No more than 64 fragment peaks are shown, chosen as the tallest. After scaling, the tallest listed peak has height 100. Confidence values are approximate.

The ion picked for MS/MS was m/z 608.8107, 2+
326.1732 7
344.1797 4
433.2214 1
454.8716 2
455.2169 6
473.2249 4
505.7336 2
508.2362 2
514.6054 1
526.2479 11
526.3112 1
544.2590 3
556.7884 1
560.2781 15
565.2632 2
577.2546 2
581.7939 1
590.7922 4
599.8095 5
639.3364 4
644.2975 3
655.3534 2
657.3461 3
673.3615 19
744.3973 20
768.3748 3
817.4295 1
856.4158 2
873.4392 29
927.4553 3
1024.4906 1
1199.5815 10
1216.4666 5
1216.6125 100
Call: EK(hib)EALEQQR
Posterior probability: 0.90
Could also be: none
Monoisotopic mass: 1215.6095 Da; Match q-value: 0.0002; Protein match: SWI/SNF complex subunit SMARCC1 (Smarcc1, P97496); Observed mass: 1215.607 Da
Identified fragments: {"b2-H2O": 326.1732, "b2": 344.1797, "b3-H2O": 455.2169, "b3": 473.2249, "b4-H2O": 526.2479, "b4": 544.2590, "y4": 560.2781, "p-H2O++": 599.8095, "b5-H2O": 639.3364, "y5-H2O": 655.3534, "b5": 657.3461, "y5": 673.3615, "y6": 744.3973, "b6-H2O": 768.3748, "y7-NH3": 856.4158, "y7": 873.4392, "b8-H2O": 1024.4906, "p": 1216.6125}

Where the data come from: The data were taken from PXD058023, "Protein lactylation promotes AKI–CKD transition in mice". The sample material stems from Mus musculus. Kidney tissue ground in liquid nitrogen and lysed in 8 M urea with deacetylase inhibitors (NAM, TSA). Proteins reduced with DTT, alkylated with iodoacetamide and digested with trypsin. Lactyl-lysine peptides enriched, analysed by LC-MS/MS on a timsTOF Pro. Sample details: material: kidney. The protease here was trypsin. Mass spectrometer: timsTOF Pro. Fragment peaks have been charge-reduced to 1+ wherever their charge could be determined.